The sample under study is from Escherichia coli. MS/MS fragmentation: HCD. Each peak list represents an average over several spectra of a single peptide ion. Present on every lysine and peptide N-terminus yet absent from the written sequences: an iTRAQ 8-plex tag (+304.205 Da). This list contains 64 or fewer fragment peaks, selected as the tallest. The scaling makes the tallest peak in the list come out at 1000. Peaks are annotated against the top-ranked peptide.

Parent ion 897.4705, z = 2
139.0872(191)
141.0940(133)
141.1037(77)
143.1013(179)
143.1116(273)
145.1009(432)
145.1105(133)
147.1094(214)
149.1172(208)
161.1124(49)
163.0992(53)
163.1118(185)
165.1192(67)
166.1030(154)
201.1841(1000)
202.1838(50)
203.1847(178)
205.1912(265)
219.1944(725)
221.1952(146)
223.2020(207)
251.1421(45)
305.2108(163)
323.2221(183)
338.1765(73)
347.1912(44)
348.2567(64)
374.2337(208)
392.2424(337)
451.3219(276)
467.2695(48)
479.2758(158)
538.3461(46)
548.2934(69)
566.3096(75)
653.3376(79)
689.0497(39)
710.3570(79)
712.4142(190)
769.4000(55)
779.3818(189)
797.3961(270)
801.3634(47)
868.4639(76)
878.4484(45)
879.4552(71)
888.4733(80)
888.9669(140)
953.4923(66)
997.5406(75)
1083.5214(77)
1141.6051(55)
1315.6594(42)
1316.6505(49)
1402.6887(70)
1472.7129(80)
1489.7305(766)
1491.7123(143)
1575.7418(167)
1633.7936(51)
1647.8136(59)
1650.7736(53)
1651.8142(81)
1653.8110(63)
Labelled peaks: 451.32 = y(1) +K | 538.35 = y(2) +S | 712.41 = y(4) +SS | 997.54 = y(7) +VGE | 1141.61 = y(9) +GS | 1315.66 = y(11) +SS | 1402.69 = y(12) +S | 392.24 = b(1) +S | 479.28 = b(2) +S | 566.31 = b(3) +S | 653.34 = b(4) +S | 710.36 = b(5) +G | 797.40 = b(6) +S | 953.49 = b(8) +VG | 548.29 = b(3)-H2O | 779.38 = b(6)-H2O | 878.45 = b(7)-H2O | 769.40 = a(6) | 888.47 = p-H2O++ | 888.97 = p-NH3++ | 305.21 = intact tag | 1316.65 = y(11) M+1
ID: SSSSGSVGESSSK
Match confidence: almost certain
Modifications: only the fixed ones
Bond coverage: 10 of 12
Residues the ladder does not order: V7-G8